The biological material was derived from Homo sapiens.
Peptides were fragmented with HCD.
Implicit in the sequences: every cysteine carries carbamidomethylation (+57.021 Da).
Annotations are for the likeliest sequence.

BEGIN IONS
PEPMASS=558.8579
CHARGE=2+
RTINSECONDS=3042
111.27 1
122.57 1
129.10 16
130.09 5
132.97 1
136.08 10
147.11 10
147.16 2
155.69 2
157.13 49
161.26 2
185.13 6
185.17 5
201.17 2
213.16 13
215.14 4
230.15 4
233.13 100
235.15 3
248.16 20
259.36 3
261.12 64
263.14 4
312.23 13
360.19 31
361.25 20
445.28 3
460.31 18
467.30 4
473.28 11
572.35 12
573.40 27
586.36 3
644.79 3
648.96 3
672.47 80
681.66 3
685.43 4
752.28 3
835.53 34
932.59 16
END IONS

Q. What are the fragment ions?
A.
  147.11 y1
  248.16 y2
  361.25 y3
  460.31 y4
  573.40 y5
  672.47 y6
  835.53 y7
  932.59 y8
  185.13 b2
  129.10 y1-H2O
  130.09 y1-NH3
  230.15 y2-H2O
  157.13 a2
  185.17 internal VI-CO
  213.16 internal VI
  215.14 internal LT
  233.13 internal PY-CO
  235.15 internal YV-CO
  261.12 internal PY
  263.14 internal YV
  312.23 internal VIV
  360.19 internal PYV
  473.28 internal LPYV
  572.35 internal PYVIV
  685.43 internal PYVIVL
  136.08 immonium Y

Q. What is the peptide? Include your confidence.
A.
1) ALPYVIVLTK | 99%

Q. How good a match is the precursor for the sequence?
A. Theory gives m/z 558.8550; the error is then +5.2 ppm.

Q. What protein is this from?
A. GTP-binding protein 8 (GTPBP8, Q8N3Z3), residues 218 to 227.